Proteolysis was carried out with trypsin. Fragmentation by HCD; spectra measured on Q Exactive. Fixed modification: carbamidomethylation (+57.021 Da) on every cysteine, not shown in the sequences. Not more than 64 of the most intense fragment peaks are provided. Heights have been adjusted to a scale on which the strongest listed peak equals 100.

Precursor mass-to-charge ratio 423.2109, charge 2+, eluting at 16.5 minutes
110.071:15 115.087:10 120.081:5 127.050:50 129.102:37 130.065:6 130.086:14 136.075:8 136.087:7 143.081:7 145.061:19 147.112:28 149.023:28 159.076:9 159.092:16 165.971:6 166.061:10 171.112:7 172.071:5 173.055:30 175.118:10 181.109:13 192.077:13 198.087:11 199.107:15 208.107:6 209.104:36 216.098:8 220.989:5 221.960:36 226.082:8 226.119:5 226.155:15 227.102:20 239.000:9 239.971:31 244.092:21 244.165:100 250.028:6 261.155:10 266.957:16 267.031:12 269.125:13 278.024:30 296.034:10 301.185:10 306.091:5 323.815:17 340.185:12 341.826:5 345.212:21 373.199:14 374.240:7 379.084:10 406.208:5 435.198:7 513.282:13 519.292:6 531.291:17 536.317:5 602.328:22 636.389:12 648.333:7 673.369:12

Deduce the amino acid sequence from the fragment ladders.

The precursor appears at m/z 423.2109 with charge 2+; its neutral mass is 844.407 Da.

y-ion ladder, read starting at the C-terminus, from H2O plus a proton (19.018):
y1 147.112: +128.094 = K
y2 244.165: +97.053 = P
y3 345.212: +101.047 = T
y4 531.291: +186.079 = W
y5 602.328: +71.037 = A
y6 673.369: +71.041 = A
Interval from the last y ion to the full peptide (MH+): 172.05 = possibly D + G

b ladder from the N-terminus, baseline proton = 1.007:
b2 173.055: +172.048 = possibly D + G
b3 244.092: +71.037 = A

The steps fix [gap 172.048]AAWTPK, where a mass stands for residues that they leave open.

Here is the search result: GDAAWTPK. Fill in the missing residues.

172.048 Da is GD, whose residues add up to 172.048.
Calculated mass 844.408 Da; observed 844.407 Da.

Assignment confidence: high, 99%
Ions assigned:
| m/z | ion |
|---|---|
| 147.11 | y1 |
| 244.17 | y2 |
| 345.21 | y3 |
| 531.29 | y4 |
| 602.33 | y5 |
| 673.37 | y6 |
| 173.06 | b2 |
| 244.09 | b3 |
| 129.10 | y1-H2O |
| 130.09 | y1-NH3 |
| 226.16 | y2-H2O |
| 513.28 | y4-H2O |
| 226.08 | b3-H2O |
| 145.06 | a2 |
| 216.10 | a3 |
| 159.09 | W immonium |